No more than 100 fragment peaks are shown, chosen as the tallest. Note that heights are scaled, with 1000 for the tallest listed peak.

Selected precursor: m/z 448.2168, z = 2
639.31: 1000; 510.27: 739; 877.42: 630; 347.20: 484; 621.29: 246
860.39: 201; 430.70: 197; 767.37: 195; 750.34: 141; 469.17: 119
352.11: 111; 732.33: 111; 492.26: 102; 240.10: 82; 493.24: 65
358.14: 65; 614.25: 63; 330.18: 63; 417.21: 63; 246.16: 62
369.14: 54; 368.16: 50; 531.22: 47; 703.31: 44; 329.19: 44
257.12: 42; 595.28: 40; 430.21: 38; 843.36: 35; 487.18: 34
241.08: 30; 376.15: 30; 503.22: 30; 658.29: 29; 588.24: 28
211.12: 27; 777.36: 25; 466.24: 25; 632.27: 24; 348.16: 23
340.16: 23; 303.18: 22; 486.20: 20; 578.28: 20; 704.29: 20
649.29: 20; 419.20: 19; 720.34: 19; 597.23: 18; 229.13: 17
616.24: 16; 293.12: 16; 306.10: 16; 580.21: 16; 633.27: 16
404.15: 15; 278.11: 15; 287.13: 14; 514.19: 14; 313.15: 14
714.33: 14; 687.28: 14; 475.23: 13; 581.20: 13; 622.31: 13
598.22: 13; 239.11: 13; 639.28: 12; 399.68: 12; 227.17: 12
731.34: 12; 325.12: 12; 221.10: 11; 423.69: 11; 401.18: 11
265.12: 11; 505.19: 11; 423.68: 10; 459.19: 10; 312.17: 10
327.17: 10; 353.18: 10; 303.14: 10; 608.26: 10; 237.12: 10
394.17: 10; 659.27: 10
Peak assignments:
246.16	y2
347.20	y3
510.27	y4
639.31	y5
767.37	y6
257.12	b2
329.19	y3-H2O
330.18	y3-NH3
492.26	y4-H2O
493.24	y4-NH3
621.29	y5-H2O
750.34	y6-NH3
239.11	b2-H2O
240.10	b2-NH3
368.16	b3-H2O
369.14	b3-NH3
531.22	b4-H2O
632.27	b5-H2O
703.31	b6-H2O
704.29	b6-NH3
229.13	a2
237.12	int. YT-CO
265.12	int. YT
Sequences that fit:
1. QQEYTAR (99%)
Elemental formula: C37H58N12O14
Precursor error: -0.6 ppm
Share of listed intensity explained: 58%
Bonds covered: 5 of 6
From protein: Old yellow enzyme (OYE)-family NADH:flavin oxidoreductase (CCNA_02213, A0A0H3C8H7)
Residues: 226-232
Taxon: Caulobacter vibrioides

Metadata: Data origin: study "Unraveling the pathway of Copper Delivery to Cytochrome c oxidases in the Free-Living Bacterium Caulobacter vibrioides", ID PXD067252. Sample organism: Caulobacter vibrioides NA1000. Proteolytic enzyme: trypsin. The mass spectrometer was timsTOF Pro.